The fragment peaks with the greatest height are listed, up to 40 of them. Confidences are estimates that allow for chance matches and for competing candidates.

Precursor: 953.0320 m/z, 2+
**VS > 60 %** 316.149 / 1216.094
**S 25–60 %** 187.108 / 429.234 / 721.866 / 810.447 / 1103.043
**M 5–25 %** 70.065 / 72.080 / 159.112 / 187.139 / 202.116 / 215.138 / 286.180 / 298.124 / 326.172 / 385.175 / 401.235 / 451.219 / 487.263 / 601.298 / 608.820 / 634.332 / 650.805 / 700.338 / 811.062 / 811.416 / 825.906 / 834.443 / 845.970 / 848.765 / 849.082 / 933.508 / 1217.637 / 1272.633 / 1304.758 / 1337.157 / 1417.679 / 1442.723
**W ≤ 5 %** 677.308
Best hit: TLAPSMPIDPAVVEVPLR (0.60)
Interpreted peaks:
810.447  y15^2
1304.758  y12
72.080  immonium V
70.065  immonium P
215.138  b2
601.298  b6
845.970  y16^2
286.180  b3

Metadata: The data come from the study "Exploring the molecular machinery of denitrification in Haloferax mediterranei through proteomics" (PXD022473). The biological source of the sample is Haloferax mediterranei ATCC 33500. Digest: trypsin. Fragmentation type: CID.